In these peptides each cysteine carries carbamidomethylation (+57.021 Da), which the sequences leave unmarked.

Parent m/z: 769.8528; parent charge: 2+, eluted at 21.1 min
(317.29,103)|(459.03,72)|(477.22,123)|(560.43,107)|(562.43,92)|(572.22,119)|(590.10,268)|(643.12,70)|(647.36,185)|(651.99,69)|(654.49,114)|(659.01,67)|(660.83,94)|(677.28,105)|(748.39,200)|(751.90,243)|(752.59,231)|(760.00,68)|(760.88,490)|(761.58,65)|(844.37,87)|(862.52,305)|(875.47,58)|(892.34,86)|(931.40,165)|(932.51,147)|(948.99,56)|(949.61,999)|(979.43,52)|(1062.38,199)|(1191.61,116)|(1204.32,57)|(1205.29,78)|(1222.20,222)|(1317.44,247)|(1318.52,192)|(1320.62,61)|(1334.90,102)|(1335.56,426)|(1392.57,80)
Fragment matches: 317.29 -> y3 +IGK, 560.43 -> y5 +NE, 647.36 -> y6 +S, 748.39 -> y7 +T, 862.52 -> y8 +N, 949.61 -> y9 +S, 1191.61 -> y11 +EI, 1320.62 -> y12 +E, 660.83 -> y12^2+, 477.22 -> b4, 677.28 -> b6 +IS, 892.34 -> b8 +NT, 979.43 -> b9 +S, 1335.56 -> b12 +NEI, 1392.57 -> b13 +G, 844.37 -> y8-18, 931.40 -> y9-18, 651.99 -> y12-18^2+, 459.03 -> b4-18, 572.22 -> b5-18, 875.47 -> b8-17, 760.88 -> parent-18^2+, 761.58 -> parent-17^2+
Possible peptides: {"SMEEISNTSNEIGK": "99%"}
Error: -1.3 ppm; Share of listed intensity explained: 63%; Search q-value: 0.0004; Measured neutral mass: 1537.691 Da; Cleavage: one end was not made by the enzyme; Stretches of unproven order: S1-M2, N10-E11

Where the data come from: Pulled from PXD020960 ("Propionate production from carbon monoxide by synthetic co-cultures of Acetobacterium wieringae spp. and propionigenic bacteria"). The study covers Acetobacterium wieringae and Anaerotignum neopropionicum DSM 3847. Recorded for this sample: strain: Acetobacterium wieringae strain JM + Anaerotignum neopropionicum DSM 3847; material: cell pellet; treatment: carbon monoxide with 20 mM acetate; medium: basal medium with 1 mM formate, 0.1 g/L yeast extract, 20 mM acetate, CO/N2/CO2 (50:30:20) headspace; time: day 15; extract: SDS lysate, in-gel trypsin digest; fraction: gel slice 1. Protein cleavage by trypsin. For these measurements the instrument was LTQ Orbitrap and fragmentation was done by CID. Fragment masses are of low resolution, good to about 0.5 m/z.